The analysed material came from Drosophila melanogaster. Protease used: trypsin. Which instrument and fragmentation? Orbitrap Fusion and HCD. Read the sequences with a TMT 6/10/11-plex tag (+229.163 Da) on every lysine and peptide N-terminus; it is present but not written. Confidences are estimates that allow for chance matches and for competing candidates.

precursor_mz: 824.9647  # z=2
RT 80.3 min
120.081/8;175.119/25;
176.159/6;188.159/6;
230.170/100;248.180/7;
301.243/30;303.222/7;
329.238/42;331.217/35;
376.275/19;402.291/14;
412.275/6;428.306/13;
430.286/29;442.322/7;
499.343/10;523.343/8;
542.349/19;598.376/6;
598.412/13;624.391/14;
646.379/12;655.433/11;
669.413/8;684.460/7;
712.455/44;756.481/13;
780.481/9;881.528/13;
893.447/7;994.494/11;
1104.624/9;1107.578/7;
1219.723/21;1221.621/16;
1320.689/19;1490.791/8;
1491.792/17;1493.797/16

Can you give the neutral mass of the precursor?
The value is 1647.915 Da, the product of (m/z − 1.00728) and 2.

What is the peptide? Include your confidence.
VVNLTFSNIQER
Est. probability: 99%

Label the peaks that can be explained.
- 120.08: immonium F
- 175.12: y1
- 230.17: tag ion
- 301.24: a1
- 329.24: b1
- 428.31: b2
- 542.35: b3
- 655.43: b4
- 756.48: b5
- 893.45: y7
- 994.49: y8
- 1104.62: b8
- 1107.58: y9
- 1221.62: y10
- 1320.69: y11

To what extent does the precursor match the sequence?
Calculated m/z 824.9646 implies an error of +0.1 ppm.

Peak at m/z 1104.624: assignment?
m/z 1104.624, ion b8, the first 8 residues (VVNLTFSN), charge 1+.

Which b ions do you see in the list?
b1, b2, b3, b4, b5 and b8.